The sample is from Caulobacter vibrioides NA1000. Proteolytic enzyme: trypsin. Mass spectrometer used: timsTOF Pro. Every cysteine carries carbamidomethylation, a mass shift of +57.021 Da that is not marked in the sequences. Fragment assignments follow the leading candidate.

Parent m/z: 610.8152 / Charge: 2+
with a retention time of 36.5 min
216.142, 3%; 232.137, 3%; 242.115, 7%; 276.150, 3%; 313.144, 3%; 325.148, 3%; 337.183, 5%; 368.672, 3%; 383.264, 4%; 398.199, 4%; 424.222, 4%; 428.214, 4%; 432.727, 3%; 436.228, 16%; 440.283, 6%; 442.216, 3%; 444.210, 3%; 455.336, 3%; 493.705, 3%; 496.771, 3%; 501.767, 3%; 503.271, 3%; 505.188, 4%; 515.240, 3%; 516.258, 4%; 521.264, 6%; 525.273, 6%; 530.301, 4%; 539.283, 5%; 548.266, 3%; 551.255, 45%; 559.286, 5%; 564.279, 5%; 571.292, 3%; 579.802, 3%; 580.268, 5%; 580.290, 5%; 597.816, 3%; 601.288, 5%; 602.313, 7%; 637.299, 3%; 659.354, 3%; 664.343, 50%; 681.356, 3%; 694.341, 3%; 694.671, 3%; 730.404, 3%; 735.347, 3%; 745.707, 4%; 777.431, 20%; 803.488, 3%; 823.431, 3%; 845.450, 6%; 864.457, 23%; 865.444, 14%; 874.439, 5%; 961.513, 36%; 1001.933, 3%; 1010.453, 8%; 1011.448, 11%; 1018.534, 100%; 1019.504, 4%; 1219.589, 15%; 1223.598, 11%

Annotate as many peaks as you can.
- y2, 232.137
- y4, 436.228
- y5, 551.255
- y6, 664.343
- y7, 777.431
- y8, 864.457
- y8(2+), 432.727
- y9, 961.513
- y10, 1018.534
- b5, 444.210
- y8-NH3(2+), 424.222
- b3-H2O, 242.115
- b6-H2O, 539.283
- prec-NH3(2+), 602.313

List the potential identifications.
TTGPSLIDGFGR
Posterior probability: 99%

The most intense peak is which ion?
The m/z 1018.534 peak is y10, meaning the last 10 residues (GPSLIDGFGR), charge 1+.

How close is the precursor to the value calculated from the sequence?
The mass error is -3.2 ppm, as the calculated m/z is 610.8171.

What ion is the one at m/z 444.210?
Ion b5 is the peak at m/z 444.210: the first 5 residues (TTGPS), charge 1+.

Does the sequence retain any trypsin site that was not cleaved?
No missed cleavages.